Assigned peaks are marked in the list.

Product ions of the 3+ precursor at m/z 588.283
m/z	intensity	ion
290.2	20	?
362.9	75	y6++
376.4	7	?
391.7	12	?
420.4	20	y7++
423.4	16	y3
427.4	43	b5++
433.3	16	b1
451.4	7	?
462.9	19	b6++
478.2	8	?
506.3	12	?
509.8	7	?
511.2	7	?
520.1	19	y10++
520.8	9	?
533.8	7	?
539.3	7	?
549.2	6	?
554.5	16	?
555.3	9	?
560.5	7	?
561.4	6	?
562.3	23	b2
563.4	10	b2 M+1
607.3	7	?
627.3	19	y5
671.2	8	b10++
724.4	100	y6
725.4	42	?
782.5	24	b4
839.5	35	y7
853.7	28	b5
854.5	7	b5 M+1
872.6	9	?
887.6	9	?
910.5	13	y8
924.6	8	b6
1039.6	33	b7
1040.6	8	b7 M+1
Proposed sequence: [iTRAQ8plex]-QEYGAADPGFTM[Oxidation]R 99%
Explained intensity: 71%
Cleavages seen: 9 of 12
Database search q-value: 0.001
Order taken from the database: G9-F10, T11-R13

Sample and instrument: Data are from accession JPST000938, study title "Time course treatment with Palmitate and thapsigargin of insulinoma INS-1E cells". The analysed material came from Rattus rattus. Rat INS-1E insulinoma cells were treated with palmitate or thapsigargin over a time course (0, 4, 16, 24 h) in biological duplicate, each set labelled with iTRAQ 8-plex. The study maps the beta-cell proteome response to lipotoxicity and ER stress. The sample: material: INS-1E insulinoma cells; strain: INS-1E. Protein cleavage by trypsin. Spectra from LTQ Orbitrap Velos, fragmentation method CID. Low-resolution MS/MS; allow 0.5 m/z on fragment masses.